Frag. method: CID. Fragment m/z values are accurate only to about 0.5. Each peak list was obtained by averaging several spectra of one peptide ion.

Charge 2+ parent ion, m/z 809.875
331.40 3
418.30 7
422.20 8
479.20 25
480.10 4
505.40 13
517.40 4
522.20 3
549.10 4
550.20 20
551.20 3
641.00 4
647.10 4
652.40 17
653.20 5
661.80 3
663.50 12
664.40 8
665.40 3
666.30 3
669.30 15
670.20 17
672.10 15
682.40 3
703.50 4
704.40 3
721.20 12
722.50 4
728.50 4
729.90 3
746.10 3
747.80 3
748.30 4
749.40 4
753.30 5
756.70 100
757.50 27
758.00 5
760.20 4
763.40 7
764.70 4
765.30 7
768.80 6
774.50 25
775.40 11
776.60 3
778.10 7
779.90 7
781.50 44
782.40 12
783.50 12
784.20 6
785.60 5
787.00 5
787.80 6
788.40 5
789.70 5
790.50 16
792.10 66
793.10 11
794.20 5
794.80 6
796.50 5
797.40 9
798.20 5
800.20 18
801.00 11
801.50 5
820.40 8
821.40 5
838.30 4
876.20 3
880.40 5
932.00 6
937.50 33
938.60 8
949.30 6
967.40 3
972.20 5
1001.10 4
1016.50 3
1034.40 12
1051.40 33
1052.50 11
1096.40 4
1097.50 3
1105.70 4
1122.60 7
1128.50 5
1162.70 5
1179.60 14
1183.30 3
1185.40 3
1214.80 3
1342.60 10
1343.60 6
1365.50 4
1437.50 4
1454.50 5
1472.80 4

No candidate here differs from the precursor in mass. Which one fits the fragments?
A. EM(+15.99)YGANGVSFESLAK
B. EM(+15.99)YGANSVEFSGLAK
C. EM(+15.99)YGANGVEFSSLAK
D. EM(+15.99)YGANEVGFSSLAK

Answer: C

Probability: 0.99
Identified fragments: 781.50 = y7; 1051.40 = y10; 937.50 = y9; 479.20 = b4-H2O; 550.20 = b5-H2O; 652.40 = y6; 672.10 = y13 2+; 1179.60 = y12; 505.40 = y5; 721.20 = b7-H2O; 782.40 = y7 iso1; 1052.50 = y10 iso1; 1342.60 = y13; 422.20 = b3-H2O; 938.60 = y9 iso1; 820.40 = b8-H2O; 1122.60 = y11; 418.30 = y4; 763.40 = y7-H2O; 1343.60 = y13 iso1; 949.30 = b9-H2O; 880.40 = y8; 480.10 = b4-H2O iso1; 1096.40 = b10-H2O; 838.30 = b8; 967.40 = b9; 682.40 = b6